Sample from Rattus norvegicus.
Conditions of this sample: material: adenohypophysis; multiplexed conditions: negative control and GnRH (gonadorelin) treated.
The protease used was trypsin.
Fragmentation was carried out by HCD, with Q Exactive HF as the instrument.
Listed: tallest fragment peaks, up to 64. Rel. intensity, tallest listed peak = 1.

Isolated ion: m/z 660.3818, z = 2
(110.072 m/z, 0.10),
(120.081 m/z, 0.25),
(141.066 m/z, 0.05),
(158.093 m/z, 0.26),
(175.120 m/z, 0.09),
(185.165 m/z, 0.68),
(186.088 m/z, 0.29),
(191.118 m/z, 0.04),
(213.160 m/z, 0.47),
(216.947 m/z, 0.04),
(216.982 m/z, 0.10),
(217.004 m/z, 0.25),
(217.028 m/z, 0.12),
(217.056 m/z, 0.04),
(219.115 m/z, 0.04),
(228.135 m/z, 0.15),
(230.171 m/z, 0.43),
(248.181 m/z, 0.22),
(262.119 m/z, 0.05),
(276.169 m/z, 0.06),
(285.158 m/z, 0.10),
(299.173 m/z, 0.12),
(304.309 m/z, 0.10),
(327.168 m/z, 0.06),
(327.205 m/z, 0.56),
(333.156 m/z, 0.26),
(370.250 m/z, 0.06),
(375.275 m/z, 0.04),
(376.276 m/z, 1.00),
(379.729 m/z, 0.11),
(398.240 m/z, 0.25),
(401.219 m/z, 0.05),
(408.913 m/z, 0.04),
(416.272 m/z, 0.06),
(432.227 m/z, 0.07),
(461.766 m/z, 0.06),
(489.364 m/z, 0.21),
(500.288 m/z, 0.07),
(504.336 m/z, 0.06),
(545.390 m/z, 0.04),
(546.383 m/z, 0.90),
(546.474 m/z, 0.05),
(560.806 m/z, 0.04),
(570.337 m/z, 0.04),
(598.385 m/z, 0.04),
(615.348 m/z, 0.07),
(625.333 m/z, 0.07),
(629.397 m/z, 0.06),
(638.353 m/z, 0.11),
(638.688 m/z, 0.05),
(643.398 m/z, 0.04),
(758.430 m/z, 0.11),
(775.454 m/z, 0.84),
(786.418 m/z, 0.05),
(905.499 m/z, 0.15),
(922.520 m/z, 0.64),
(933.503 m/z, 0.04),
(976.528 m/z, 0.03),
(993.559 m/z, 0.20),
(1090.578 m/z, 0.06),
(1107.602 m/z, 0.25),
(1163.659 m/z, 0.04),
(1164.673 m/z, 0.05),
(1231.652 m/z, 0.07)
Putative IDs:
  VINAFNDGLK[TMT6plex] (confident, 99%)
Modified residues: a TMT 6/10/11-plex tag on K10
Matched intensity: 75%
Bonds covered: 7 of 9
Fragment assignments:
(110.072 m/z, 0.10) <unassigned>,
(120.081 m/z, 0.25) <imm F>,
(141.066 m/z, 0.05) <unassigned>,
(158.093 m/z, 0.26) <int. NA-CO>,
(175.120 m/z, 0.09) <unassigned>,
(185.165 m/z, 0.68) <a2>,
(186.088 m/z, 0.29) <int. NA>,
(191.118 m/z, 0.04) <int. AF-CO>,
(213.160 m/z, 0.47) <b2>,
(216.947 m/z, 0.04) <unassigned>,
(216.982 m/z, 0.10) <unassigned>,
(217.004 m/z, 0.25) <unassigned>,
(217.028 m/z, 0.12) <unassigned>,
(217.056 m/z, 0.04) <unassigned>,
(219.115 m/z, 0.04) <int. AF>,
(228.135 m/z, 0.15) <int. IN>,
(230.171 m/z, 0.43) <intact tag>,
(248.181 m/z, 0.22) <unassigned>,
(262.119 m/z, 0.05) <int. FN>,
(276.169 m/z, 0.06) <unassigned>,
(285.158 m/z, 0.10) <unassigned>,
(299.173 m/z, 0.12) <int. INA>,
(304.309 m/z, 0.10) <unassigned>,
(327.168 m/z, 0.06) <unassigned>,
(327.205 m/z, 0.56) <b3>,
(333.156 m/z, 0.26) <int. NAF>,
(370.250 m/z, 0.06) <unassigned>,
(375.275 m/z, 0.04) <unassigned>,
(376.276 m/z, 1.00) <y1>,
(379.729 m/z, 0.11) <unassigned>,
(398.240 m/z, 0.25) <b4>,
(401.219 m/z, 0.05) <unassigned>,
(408.913 m/z, 0.04) <unassigned>,
(416.272 m/z, 0.06) <unassigned>,
(432.227 m/z, 0.07) <unassigned>,
(461.766 m/z, 0.06) <y6++>,
(489.364 m/z, 0.21) <y2>,
(500.288 m/z, 0.07) <unassigned>,
(504.336 m/z, 0.06) <unassigned>,
(545.390 m/z, 0.04) <unassigned>,
(546.383 m/z, 0.90) <y3>,
(546.474 m/z, 0.05) <unassigned>,
(560.806 m/z, 0.04) <unassigned>,
(570.337 m/z, 0.04) <unassigned>,
(598.385 m/z, 0.04) <unassigned>,
(615.348 m/z, 0.07) <unassigned>,
(625.333 m/z, 0.07) <unassigned>,
(629.397 m/z, 0.06) <unassigned>,
(638.353 m/z, 0.11) <unassigned>,
(638.688 m/z, 0.05) <unassigned>,
(643.398 m/z, 0.04) <y4-H2O>,
(758.430 m/z, 0.11) <y5-NH3>,
(775.454 m/z, 0.84) <y5>,
(786.418 m/z, 0.05) <unassigned>,
(905.499 m/z, 0.15) <y6-NH3>,
(922.520 m/z, 0.64) <y6>,
(933.503 m/z, 0.04) <unassigned>,
(976.528 m/z, 0.03) <y7-NH3>,
(993.559 m/z, 0.20) <y7>,
(1090.578 m/z, 0.06) <y8-NH3>,
(1107.602 m/z, 0.25) <y8>,
(1163.659 m/z, 0.04) <unassigned>,
(1164.673 m/z, 0.05) <unassigned>,
(1231.652 m/z, 0.07) <unassigned>